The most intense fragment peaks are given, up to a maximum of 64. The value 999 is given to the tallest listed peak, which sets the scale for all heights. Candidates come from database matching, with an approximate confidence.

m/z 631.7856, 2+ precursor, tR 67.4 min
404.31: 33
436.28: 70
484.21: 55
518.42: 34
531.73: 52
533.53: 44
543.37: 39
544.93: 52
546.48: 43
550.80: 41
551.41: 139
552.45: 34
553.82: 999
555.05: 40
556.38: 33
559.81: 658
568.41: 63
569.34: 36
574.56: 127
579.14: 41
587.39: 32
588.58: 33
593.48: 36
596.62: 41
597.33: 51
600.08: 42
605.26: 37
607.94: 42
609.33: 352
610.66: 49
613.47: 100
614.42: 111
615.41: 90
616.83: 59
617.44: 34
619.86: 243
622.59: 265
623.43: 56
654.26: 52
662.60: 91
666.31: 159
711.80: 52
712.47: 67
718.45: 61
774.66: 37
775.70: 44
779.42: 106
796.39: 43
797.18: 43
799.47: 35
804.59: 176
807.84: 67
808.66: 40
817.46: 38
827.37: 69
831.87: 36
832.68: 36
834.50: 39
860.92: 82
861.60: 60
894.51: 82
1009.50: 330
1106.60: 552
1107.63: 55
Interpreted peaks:
436.28,y3
484.21,b4
551.41,y4
552.45,y4 M+1
553.82,y9^2
597.33,b5
666.31,y5
712.47,b6
779.42,y6
827.37,b7
894.51,y7
1009.50,y8
1106.60,y9
1107.63,y9 M+1
Leading candidate: [Carbamidomethyl]-VPDDLDDFNR
Confidence: fairly high, 85%
Could also be: another sequence or form - very low, 15%
Modified residues: carbamidomethylation on the N-terminus; Calculated mass: 1261.5575 Da; Bond coverage: 7 of 9; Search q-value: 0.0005; Protein match: Uncharacterized protein SAV1875 (SAV1875, P0A0K0); Taxon: Staphylococcus aureus; Neutral mass: 1261.557 Da

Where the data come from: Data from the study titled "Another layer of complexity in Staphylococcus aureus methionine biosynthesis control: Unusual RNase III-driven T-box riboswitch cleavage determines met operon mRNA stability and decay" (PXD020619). The biological source of the sample is Staphylococcus aureus subsp. aureus str. Newman. Sample details: strain: Newman; material: cells; medium: chemically defined medium without methionine; treatment: methionine addition after methionine deprivation; dose: 10 mM methionine; time: 60 min after methionine addition; method: Orbitrap Elite, label-free. Enzymatic digestion was performed using trypsin. Note that fragmentation was by CID. Low-resolution MS/MS; allow 0.5 m/z on fragment masses.